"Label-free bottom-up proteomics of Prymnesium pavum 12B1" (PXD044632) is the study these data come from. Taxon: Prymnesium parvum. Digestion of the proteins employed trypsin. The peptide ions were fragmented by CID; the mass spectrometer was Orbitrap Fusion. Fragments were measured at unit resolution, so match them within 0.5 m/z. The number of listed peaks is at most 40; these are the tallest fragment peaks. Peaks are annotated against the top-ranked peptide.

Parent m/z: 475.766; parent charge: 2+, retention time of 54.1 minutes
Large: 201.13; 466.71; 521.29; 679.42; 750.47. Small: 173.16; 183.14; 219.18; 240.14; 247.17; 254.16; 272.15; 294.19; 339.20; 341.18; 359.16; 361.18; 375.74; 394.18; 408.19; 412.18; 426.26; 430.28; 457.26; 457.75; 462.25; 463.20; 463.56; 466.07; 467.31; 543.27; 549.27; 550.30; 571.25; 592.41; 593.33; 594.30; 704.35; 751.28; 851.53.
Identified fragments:
294.19	y2 +FK
408.19	y3 +N
521.29	y4 +L
592.41	y5 +A
679.42	y6 +S
750.47	y7 +A
375.74	y7²⁺
851.53	y8 +T
426.26	y8²⁺
201.13	b2 +VT
272.15	b3 +A
359.16	b4 +S
430.28	b5 +A
543.27	b6 +L
183.14	b2-H2O
254.16	b3-H2O
341.18	b4-H2O
412.18	b5-H2O
173.16	a2
466.71	p-H2O²⁺
593.33	y5 13C
751.28	y7 13C
Top hit: VTASALNFK, 0.99
Modifications: none | Molecular formula: C43H71N11O13 | Share of listed intensity explained: 77% | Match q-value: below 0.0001 | Protein match: Pyruvate carboxylase (AB1Y20_000691, A0AB34K658) | Species: Prymnesium parvum | Neutral mass: 949.517 Da